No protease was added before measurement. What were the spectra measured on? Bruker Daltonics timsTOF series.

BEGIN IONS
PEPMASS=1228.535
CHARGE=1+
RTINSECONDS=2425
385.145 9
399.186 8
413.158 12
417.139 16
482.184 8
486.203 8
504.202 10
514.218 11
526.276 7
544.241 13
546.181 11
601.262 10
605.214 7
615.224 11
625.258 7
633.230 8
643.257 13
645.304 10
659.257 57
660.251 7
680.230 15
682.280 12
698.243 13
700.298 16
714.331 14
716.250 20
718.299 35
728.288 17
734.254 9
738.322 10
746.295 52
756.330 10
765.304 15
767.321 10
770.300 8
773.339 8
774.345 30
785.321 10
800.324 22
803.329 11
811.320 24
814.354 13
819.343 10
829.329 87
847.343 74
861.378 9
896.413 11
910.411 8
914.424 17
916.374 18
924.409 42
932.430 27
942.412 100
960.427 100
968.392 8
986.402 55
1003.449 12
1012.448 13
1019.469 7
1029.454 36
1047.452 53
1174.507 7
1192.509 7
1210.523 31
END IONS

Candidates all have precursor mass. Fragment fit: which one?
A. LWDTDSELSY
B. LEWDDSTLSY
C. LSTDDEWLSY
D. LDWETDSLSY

B, namely LEWDDSTLSY.

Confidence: almost certain
Fragment assignments:
  800.324 y7
  986.402 y8 +W
  544.241 b4
  659.257 b5 +D
  746.295 b6 +S
  847.343 b7 +T
  960.427 b8 +L
  1047.452 b9 +S
  968.392 y8-H2O
  728.288 b6-H2O
  829.329 b7-H2O
  942.412 b8-H2O
  1029.454 b9-H2O
  718.299 a6
  819.343 a7
  932.430 a8
  1019.469 a9
  1210.523 p-H2O
  417.139 internal-WDD
  546.181 internal-EWDD
  660.251 b5 M+1